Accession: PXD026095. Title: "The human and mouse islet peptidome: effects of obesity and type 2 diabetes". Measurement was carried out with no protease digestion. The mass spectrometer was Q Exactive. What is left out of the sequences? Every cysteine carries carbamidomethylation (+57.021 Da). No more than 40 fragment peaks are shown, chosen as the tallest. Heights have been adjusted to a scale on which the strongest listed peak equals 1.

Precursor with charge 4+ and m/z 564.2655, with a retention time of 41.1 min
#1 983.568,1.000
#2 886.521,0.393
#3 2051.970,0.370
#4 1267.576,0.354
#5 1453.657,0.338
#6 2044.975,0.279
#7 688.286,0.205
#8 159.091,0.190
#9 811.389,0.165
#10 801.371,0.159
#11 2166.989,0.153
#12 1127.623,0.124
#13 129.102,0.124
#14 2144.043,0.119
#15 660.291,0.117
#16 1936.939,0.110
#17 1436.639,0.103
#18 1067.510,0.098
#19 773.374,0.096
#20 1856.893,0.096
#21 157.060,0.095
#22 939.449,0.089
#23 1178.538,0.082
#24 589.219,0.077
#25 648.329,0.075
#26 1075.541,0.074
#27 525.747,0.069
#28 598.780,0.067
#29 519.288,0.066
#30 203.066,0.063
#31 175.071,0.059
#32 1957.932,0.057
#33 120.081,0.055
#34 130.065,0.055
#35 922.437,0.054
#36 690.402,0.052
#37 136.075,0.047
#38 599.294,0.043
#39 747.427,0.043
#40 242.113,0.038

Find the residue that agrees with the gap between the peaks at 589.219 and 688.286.
The spacing of 99.067 matches valine (V), whose residue mass is 99.068.

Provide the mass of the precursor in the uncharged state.
The calculation (m/z − 1.00728) × 4 returns 2253.033 Da.

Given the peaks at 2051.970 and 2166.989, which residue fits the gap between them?
Peak-to-peak difference 115.019; matches aspartate (D), residue mass 115.027.

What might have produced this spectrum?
{"SDDDRVIWAEQQYEKERS": "99%"}

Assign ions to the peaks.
{"136.075": "immonium Y", "159.091": "immonium W", "175.071": "a2", "203.066": "b2", "519.288": "y4", "525.747": "y8-NH3 2+", "589.219": "b5", "598.780": "y9 2+", "648.329": "y5", "660.291": "a6", "688.286": "b6", "773.374": "a7", "801.371": "b7", "811.389": "y6", "939.449": "y7", "1067.510": "y8", "1178.538": "y9-H2O", "1267.576": "y10", "1436.639": "y11-NH3", "1453.657": "y11", "1936.939": "y15", "2051.970": "y16", "2166.989": "y17"}

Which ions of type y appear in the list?
y4, y5, y6, y7, y8, y9, y10, y11, y15, y16 and y17.

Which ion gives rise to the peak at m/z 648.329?
The peak at m/z 648.329 is y5: the last 5 residues (EKERS), charge 1+.

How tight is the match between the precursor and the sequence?
Referenced to the computed m/z of 564.2647, the error is +1.4 ppm.